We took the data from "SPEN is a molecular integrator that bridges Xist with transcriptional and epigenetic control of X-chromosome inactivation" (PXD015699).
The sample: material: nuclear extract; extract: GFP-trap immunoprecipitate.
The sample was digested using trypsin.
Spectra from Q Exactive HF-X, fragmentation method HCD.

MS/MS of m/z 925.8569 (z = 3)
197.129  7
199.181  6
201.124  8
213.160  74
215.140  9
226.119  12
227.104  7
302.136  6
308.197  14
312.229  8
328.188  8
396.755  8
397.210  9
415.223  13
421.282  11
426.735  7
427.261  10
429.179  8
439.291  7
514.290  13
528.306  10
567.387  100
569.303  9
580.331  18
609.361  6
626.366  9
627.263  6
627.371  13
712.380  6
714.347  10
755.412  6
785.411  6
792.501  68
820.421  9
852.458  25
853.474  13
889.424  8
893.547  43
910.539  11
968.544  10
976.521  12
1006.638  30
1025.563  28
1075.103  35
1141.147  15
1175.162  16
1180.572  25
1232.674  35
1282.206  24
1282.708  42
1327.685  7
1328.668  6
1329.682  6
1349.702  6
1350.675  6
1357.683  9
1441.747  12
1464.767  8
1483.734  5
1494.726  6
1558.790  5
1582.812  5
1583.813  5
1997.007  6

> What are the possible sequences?
  VLVDSLVDDDRTLQSLLTPQPPLLK, probability 99%

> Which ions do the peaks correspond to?
197.129: TL-H2O internal | 201.124: SL internal | 213.160: b2 | 215.140: TL internal | 226.119: PQ internal | 302.136: VDS internal | 308.197: PPL internal | 312.229: b3 | 328.188: LVD internal | 396.755: y7++ | 415.223: LVDS internal | 421.282: PPLL internal | 427.261: b4 | 514.290: b5 | 567.387: y5 | 609.361: b6-H2O | 627.371: b6 | 712.380: b13-H2O++ | 785.411: b14++ | 792.501: y7 | 820.421: b15-NH3++ | 893.547: y8 | 910.539: y16++ | 1006.638: y9 | 1025.563: y18++ | 1075.103: y19++ | 1175.162: y21++ | 1232.674: y22++ | 1282.206: y23++ | 1282.708: y23++ isotope | 1328.668: b12 | 1329.682: b12 isotope | 1441.747: b13

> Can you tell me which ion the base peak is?
m/z 567.387 is identified as y5, representing the last 5 residues (PPLLK), charge 1+.